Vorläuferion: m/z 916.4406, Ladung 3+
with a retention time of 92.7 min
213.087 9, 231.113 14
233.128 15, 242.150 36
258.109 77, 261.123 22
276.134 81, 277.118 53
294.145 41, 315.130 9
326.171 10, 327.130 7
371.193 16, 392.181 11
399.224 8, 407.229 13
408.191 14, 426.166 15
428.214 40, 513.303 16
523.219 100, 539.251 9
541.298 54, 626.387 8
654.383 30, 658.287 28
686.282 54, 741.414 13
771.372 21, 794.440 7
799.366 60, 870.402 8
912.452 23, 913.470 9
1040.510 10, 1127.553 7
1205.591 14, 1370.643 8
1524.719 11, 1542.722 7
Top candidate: DAALGLLSAEDANETAPYFDYIIQF
Assignment confidence: 90%
Modified residues: none | Calculated mass: 2746.3014 Da | Error: -0.5 ppm | Matched intensity: 81% | Cleavages seen: 11 of 24 | Protein match: Allophycocyanin subunit alpha-B (apcD, P72870) | Peptide ends: one end was not made by the enzyme
Assigned peaks: [(294.145, "y2"), (407.229, "y3"), (1205.591, "y9"), (258.109, "b3"), (371.193, "b4"), (428.214, "b5"), (541.298, "b6"), (654.383, "b7"), (741.414, "b8"), (1127.553, "b12"), (1370.643, "b14"), (1542.722, "b16"), (276.134, "y2-H2O"), (277.118, "y2-NH3"), (794.440, "b9-H2O"), (1524.719, "b16-H2O"), (513.303, "a6"), (626.387, "a7"), (242.150, "internal ALG"), (315.130, "internal ANE"), (392.181, "internal DYI"), (408.191, "internal PYF"), (426.166, "internal YFD"), (523.219, "internal PYFD"), (539.251, "internal FDYI"), (686.282, "internal PYFDY"), (799.366, "internal PYFDYI")]

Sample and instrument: The biological source of the sample is Synechocystis sp. PCC 6803 substr. GT-I. The sample: strain: PCC 6803 substrain GT-I; material: cells; medium: BG-11; setting: turbidostat photobioreactor, artificial day-night light regime, 7% CO2. The digestion used trypsin. Data were collected with HCD fragmentation on Q Exactive HF.